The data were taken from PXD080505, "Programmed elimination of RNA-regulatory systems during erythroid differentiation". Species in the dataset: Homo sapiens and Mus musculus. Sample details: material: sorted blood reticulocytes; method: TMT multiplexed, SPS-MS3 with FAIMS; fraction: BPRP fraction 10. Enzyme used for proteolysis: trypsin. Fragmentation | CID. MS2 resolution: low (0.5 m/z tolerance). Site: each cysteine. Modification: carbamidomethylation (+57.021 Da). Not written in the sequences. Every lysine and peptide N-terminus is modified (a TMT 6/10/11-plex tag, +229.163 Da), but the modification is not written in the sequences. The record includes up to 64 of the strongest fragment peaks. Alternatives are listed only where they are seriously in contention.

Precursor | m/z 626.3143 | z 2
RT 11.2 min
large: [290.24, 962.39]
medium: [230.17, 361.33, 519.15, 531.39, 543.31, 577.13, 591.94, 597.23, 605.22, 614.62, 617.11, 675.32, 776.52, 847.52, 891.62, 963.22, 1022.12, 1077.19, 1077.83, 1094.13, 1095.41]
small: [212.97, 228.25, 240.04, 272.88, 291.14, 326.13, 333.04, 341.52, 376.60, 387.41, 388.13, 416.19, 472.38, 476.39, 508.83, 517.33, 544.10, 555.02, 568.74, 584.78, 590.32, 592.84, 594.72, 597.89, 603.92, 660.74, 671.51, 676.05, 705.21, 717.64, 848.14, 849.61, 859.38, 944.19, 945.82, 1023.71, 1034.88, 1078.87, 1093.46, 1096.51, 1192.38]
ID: MSVQTADDR
Estimated probability: 99%
Mods: only the fixed ones
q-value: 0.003
Protein's organism: Mus musculus
Precursor neutral mass: 1250.614 Da
Order not shown by the fragments: S2-Q4
Assigned peaks: [(290.24, "y_2"), (361.33, "b_1"), (388.13, "y_3-NH3"), (476.39, "y_4"), (617.11, "prec-H2O++"), (675.32, "b_4"), (776.52, "b_5"), (847.52, "b_6"), (891.62, "y_8"), (962.39, "b_7"), (963.22, "b_7 isotope"), (1077.83, "b_8"), (1078.87, "b_8 isotope")]